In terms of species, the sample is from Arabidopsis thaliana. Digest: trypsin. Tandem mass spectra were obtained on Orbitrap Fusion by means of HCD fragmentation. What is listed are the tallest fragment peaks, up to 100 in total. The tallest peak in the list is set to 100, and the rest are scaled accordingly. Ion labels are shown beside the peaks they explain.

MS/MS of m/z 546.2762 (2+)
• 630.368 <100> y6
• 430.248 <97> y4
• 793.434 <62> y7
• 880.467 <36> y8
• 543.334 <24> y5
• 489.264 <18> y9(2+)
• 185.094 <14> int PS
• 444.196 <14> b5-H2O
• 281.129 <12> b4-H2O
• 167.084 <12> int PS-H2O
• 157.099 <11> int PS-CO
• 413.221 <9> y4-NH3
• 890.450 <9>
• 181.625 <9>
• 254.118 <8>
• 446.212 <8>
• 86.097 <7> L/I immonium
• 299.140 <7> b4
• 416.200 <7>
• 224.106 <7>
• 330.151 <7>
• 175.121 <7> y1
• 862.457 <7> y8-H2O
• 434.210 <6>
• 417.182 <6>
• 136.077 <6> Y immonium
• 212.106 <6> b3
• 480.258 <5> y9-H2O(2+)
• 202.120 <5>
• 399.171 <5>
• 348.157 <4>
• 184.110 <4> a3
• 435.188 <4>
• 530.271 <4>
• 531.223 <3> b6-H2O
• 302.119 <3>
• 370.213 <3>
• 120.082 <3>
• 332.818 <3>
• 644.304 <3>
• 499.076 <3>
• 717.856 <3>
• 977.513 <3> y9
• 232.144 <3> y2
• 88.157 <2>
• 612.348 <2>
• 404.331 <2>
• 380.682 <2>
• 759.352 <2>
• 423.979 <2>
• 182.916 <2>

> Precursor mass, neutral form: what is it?
The neutral mass is 1090.538 Da, from (m/z − 1.00728) × 2.

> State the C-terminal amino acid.
Arginine, R.

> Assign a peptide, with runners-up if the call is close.
GGPSYSIPTGR
Probability: 99%

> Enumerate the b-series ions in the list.
b3 and b4.

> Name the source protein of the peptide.
Peroxidase 57 (PER57, Q43729), residues 131 to 141.

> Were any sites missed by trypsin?
It has none.